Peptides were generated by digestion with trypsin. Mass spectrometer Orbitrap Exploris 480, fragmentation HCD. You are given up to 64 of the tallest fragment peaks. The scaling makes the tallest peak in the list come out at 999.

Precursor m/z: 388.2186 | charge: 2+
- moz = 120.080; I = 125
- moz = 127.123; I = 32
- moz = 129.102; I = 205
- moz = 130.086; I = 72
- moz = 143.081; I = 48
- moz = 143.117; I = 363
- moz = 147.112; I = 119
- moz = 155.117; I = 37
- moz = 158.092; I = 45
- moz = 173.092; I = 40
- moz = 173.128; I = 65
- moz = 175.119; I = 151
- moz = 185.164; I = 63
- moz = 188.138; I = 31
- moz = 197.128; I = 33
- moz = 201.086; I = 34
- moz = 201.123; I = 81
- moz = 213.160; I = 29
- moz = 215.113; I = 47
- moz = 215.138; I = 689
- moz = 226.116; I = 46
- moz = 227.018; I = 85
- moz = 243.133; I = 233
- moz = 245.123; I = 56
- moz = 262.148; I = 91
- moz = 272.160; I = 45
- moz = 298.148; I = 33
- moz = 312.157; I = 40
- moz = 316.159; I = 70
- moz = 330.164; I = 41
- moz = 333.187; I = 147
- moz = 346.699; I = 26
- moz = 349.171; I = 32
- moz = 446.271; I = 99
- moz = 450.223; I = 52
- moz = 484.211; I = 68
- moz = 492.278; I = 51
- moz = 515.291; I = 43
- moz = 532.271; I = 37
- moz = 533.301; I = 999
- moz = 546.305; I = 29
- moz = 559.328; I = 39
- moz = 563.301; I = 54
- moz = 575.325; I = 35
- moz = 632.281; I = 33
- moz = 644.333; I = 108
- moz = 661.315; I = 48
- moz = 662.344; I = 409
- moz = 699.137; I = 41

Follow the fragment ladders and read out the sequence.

The precursor has m/z 388.2186 and charge 2+, which gives a neutral mass of 774.423 Da.

y series from the C-terminal end, starting value H2O + H+ (19.018):
y1 175.119: +156.101 = R
y2 262.148: +87.029 = S
y3 333.187: +71.039 = A
y4 446.271: +113.084 = L/I
y5 533.301: +87.030 = S
y6 662.344: +129.043 = E
Last y ion to whole peptide (MH+): 113.09 = L/I

b ions: N-terminus first, starting mass one proton (1.007):
b2 243.133: +242.126 = possibly E + L/I, or K + N (order not shown)
b3 330.164: +87.031 = S

LESLASR matches; calculated mass 774.424 Da. These steps cannot tell L from I.

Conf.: 0.99
Fragment annotation:
y1+ 175.119
y2+ 262.148
y3+ 333.187
y4+ 446.271
y5+ 533.301
y6+ 662.344
b2+ 243.133
b3+ 330.164
y1-NH3+ 158.092
y2-NH3+ 245.123
y3-NH3+ 316.159
y5-H2O+ 515.291
y6-H2O+ 644.333
b3-H2O+ 312.157
a2+ 215.138
int SL-CO 173.128
int SL 201.123
int SLA 272.160